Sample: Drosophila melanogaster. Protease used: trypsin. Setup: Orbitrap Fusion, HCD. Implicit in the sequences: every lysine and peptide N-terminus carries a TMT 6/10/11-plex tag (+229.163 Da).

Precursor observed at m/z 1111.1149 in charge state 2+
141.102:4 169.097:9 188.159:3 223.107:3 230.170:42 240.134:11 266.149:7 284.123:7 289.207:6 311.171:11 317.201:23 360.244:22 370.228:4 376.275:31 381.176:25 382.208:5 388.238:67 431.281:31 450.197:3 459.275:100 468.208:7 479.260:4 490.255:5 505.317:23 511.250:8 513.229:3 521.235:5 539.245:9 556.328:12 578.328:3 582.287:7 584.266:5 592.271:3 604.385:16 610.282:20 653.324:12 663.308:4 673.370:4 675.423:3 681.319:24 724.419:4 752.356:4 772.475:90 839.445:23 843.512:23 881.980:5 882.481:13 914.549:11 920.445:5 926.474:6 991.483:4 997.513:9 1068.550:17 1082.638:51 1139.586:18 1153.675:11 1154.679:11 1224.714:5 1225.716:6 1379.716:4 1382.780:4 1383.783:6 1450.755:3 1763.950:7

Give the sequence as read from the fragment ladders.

Neutral precursor mass: 2220.215 Da, from m/z 1111.1149 at charge 2+.

From the C-terminus, the y series, with water plus one proton (19.018) as its origin:
y1 376.275: +357.257 = K(+229.16)
y2 505.317: +129.042 = E
y3 604.385: +99.068 = V
y4 675.423: +71.038 = A
y5 772.475: +97.052 = P
y6 843.512: +71.037 = A
y7 914.549: +71.037 = A
y9 1082.638: +168.089 = possibly A + P
y10 1153.675: +71.037 = A
y11 1224.714: +71.039 = A
y13 1382.780: +158.066 = possibly A + S, or G + T
The whole peptide (MH+) lies 838.44 above the last y ion, matching a gap, not read here

b ladder from the N-terminus, baseline proton = 1.007:
b1 317.201: +316.194 = S with the terminal +229.16
b2 388.238: +71.037 = A
b3 459.275: +71.037 = A
b4 556.328: +97.053 = P
b6 724.419: +168.091 = possibly A + P
b7 839.445: +115.026 = D
b8 926.474: +87.029 = S
b9 997.513: +71.039 = A
b10 1068.550: +71.037 = A
b11 1139.586: +71.036 = A

Sequence with mass gaps: SAAP[168.091 Da]DSAAA[168.089 Da]AAPAVEK.

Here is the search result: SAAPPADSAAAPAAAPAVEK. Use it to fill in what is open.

- PA: calculated 168.090, observed 168.091
- PA: calculated 168.090, observed 168.089
The whole peptide comes to 2220.216 Da, against 2220.215 measured.

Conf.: 99%
Fragment ions: 376.275: y1, 505.317: y2, 604.385: y3, 675.423: y4, 772.475: y5, 843.512: y6, 914.549: y7, 1082.638: y9, 1153.675: y10, 1224.714: y11, 1382.780: y13, 881.980: y17++, 317.201: b1, 388.238: b2, 459.275: b3, 556.328: b4, 724.419: b6, 839.445: b7, 926.474: b8, 997.513: b9, 1068.550: b10, 1139.586: b11, 370.228: b2-H2O, 289.207: a1, 360.244: a2, 431.281: a3, 141.102: int AP-CO, 169.097: int AP, 240.134: int AAP, 266.149: int APP, 284.123: int PAD, 311.171: int AAAP, 381.176: int PPAD, 468.208: int PPADS, 479.260: int PAAAPA, 513.229: int PADSAA, 539.245: int PPADSA, 230.170: tag ion, 1154.679: y10 13C, 1225.716: y11 13C, 1383.783: y13 13C